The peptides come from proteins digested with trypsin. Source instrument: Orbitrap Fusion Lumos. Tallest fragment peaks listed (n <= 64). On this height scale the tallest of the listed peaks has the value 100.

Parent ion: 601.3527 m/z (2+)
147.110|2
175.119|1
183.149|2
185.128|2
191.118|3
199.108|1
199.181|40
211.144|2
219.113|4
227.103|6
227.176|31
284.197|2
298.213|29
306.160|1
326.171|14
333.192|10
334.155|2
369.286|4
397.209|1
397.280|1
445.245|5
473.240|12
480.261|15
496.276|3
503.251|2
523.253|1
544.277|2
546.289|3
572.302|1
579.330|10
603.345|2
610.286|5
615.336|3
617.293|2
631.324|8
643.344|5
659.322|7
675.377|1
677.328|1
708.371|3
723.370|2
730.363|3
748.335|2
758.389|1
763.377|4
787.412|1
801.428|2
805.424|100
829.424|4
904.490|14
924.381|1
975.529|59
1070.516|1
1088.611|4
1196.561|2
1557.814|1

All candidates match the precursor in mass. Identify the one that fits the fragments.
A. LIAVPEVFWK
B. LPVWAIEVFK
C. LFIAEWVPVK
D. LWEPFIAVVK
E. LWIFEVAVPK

Chosen: A (LIAVPEVFWK).

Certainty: high
Assigned peaks: y2 = 333.19, y3 = 480.26, y4 = 579.33, y5 = 708.37, y6 = 805.42, y7 = 904.49, y8 = 975.53, y9 = 1088.61, b2 = 227.18, b3 = 298.21, b4 = 397.28, y6-H2O = 787.41, a2 = 199.18, a4 = 369.29, internal IA = 185.13, internal PE-CO = 199.11, internal PE = 227.10, internal IAV = 284.20, internal FW-CO = 306.16, internal VPE = 326.17, internal FW = 334.16, internal AVPE = 397.21, internal PEVF = 473.24, internal PEVFW = 659.32